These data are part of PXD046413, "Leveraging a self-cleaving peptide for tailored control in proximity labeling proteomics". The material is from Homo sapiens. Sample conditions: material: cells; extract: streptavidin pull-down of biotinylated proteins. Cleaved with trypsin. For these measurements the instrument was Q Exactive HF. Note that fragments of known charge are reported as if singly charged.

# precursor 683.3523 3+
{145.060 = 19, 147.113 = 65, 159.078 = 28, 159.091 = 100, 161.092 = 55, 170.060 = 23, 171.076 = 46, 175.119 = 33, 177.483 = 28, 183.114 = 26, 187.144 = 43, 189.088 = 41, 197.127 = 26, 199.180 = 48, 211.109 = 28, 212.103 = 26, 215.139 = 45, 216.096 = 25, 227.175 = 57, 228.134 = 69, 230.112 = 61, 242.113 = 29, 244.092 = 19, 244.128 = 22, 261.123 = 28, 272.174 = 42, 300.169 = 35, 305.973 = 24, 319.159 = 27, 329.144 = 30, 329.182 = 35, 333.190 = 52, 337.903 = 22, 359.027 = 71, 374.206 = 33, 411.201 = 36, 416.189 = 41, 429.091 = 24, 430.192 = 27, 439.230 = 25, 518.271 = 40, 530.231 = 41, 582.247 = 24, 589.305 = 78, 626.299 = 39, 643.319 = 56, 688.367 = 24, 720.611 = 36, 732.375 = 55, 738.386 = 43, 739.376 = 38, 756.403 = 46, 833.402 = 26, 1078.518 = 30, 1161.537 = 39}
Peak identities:
  145.06 internal SG
  147.11 y1
  159.08 internal GT
  159.09 immonium W
  161.09 internal TS-CO
  171.08 internal TS-H2O
  187.14 internal LT-CO
  189.09 internal TS
  197.13 internal LT-H2O
  199.18 internal LL-CO
  211.11 b2-NH3
  212.10 internal TQ-H2O
  215.14 internal LT
  216.10 internal NT
  227.18 internal LL
  228.13 b2
  230.11 internal TQ
  272.17 internal WL-CO
  300.17 internal WL
  329.14 internal E(me)AN
  329.18 b3
  333.19 y2
  416.19 internal TQW
  430.19 internal TE(me)AN
  439.23 b4-H2O
  518.27 y4
  530.23 internal NTQW
  589.31 y5
  626.30 b5-NH3
  643.32 b5
  732.38 y6
  738.39 b6-H2O
  739.38 b6-NH3
  756.40 b6
  833.40 y7
  1078.52 y10
  1161.54 y11-H2O
Peptide: INTQWLLTSGTTE(me)ANAWK (prob. 90%)
Molecular formula: C92H142N24O29; Calculated mass: 2047.0375 Da; Protein's organism: Streptomyces avidinii; Order taken from the database: I1-N2, Q4-W5, L7-T8, S9-T11, N15-A16